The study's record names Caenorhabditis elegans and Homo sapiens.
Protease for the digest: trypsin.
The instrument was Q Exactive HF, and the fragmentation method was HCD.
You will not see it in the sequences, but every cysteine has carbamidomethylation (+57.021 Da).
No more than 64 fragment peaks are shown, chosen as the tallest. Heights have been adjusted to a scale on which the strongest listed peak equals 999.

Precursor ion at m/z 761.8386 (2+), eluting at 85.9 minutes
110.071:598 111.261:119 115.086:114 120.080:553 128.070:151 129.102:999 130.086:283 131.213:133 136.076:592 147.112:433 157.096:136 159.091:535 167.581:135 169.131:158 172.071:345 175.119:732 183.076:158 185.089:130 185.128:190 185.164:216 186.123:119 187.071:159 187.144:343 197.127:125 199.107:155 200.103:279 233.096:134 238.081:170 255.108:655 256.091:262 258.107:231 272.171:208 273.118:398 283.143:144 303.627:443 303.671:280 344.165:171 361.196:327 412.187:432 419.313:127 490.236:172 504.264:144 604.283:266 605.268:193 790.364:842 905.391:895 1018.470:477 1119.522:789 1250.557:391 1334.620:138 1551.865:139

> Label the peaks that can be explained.
175.119 [y1 +R] | 361.196 [y2 +W] | 490.236 [y3 +E] | 604.283 [y4 +N] | 790.364 [y5 +W] | 905.391 [y6 +D] | 1018.470 [y7 +I] | 1119.522 [y8 +T] | 1250.557 [y9 +M] | 172.071 [b2 +NG] | 273.118 [b3 +T] | 344.165 [y2-NH3] | 255.108 [b3-H2O] | 256.091 [b3-NH3] | 233.096 [int TM] | 159.091 [imm W]

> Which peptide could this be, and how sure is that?
NGTMTIDWNEWR
Match confidence: 99%
Could also be: none in contention

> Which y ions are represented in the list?
y1, y2, y3, y4, y5, y6, y7, y8 and y9.

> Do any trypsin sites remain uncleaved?
Count: 0.

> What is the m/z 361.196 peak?
Ion y2 is the peak at m/z 361.196: the last 2 residues (WR), charge 1+.

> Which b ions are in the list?
b2 and b3.